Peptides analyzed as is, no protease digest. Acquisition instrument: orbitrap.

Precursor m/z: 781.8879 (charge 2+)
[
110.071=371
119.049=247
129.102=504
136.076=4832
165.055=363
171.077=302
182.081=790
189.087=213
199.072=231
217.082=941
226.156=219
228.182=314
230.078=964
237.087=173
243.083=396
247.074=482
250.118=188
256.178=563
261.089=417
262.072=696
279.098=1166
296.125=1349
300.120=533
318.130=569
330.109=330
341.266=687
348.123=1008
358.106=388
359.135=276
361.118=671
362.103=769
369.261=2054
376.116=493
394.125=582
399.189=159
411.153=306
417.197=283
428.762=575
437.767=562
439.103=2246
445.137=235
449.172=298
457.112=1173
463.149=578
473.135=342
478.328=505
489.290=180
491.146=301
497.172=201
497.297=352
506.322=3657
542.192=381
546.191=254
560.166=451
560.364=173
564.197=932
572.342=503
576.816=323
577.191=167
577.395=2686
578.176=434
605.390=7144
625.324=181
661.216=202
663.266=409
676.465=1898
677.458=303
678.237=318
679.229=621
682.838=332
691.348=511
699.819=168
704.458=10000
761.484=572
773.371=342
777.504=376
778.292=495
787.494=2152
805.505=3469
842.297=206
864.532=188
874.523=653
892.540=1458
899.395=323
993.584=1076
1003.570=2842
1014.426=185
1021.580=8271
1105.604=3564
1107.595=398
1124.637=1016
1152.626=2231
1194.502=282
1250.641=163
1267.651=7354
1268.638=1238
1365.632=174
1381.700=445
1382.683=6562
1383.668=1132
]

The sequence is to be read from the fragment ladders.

The precursor at m/z 781.8879, charge 2+, has a neutral mass of 1561.761 Da.

y-ion series, C-terminus onward, starting at 19.018 (water plus a proton):
y1 182.081: +163.063 = Y
y2 296.125: +114.044 = N
y3 411.153: +115.028 = D
y4 542.192: +131.039 = M
y? 1194.502: +652.310 = a gap, not read here
Final y -> MH+: 368.27 = a gap, not read here

b ladder as read from the N-terminus, with a proton (1.007) as the base:
b2 256.178: +255.171 = perhaps R + V (order unknown)
b3 369.261: +113.083 = L/I
b4 506.322: +137.061 = H
b5 605.390: +99.068 = V
b6 704.458: +99.068 = V
b7 805.505: +101.047 = T
b8 892.540: +87.035 = S
b9 1021.580: +129.040 = E
b10 1152.626: +131.046 = M
b11 1267.651: +115.025 = D
b12 1381.700: +114.049 = N
Beyond the last b ion, up to the whole peptide (MH+, less water): 163.06 = Y

What the steps support is [gap 255.171]LHVVTSEMDNY; they leave the rest open. Any L could be I.

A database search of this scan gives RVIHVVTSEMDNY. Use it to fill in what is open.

RV weighs 255.170, for the gap of 255.171.
Its calculated mass is 1561.756 Da, and the precursor gives 1561.761.

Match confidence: secure, 99%
Fragment annotation:
- 110.071: immonium H
- 136.076: immonium Y
- 171.077: TS-H2O internal
- 182.081: y1
- 189.087: TS internal
- 199.072: SE-H2O internal
- 217.082: SE internal
- 228.182: a2
- 230.078: DN internal
- 247.074: MD internal
- 256.178: b2
- 261.089: EM internal
- 279.098: y2-NH3
- 296.125: y2
- 300.120: TSE-H2O internal
- 318.130: TSE internal
- 341.266: a3
- 348.123: SEM internal
- 358.106: EMD-H2O internal
- 361.118: MDN internal
- 369.261: b3
- 376.116: EMD internal
- 394.125: y3-NH3
- 411.153: y3
- 417.197: VTSE internal
- 437.767: b8-H2O++
- 449.172: TSEM internal
- 463.149: SEMD internal
- 478.328: a4
- 489.290: b4-NH3
- 506.322: b4
- 542.192: y4
- 576.816: b10++
- 577.395: a5
- 605.390: b5
- 625.324: b11-H2O++
- 676.465: a6
- 682.838: b12-NH3++
- 691.348: b12++
- 704.458: b6
- 773.371: precursor-NH3++
- 787.494: b7-H2O
- 805.505: b7
- 842.297: y7-NH3
- 874.523: b8-H2O
- 892.540: b8
- 993.584: a9
- 1003.570: b9-H2O
- 1021.580: b9
- 1152.626: b10
- 1194.502: y10
- 1267.651: b11
- 1381.700: b12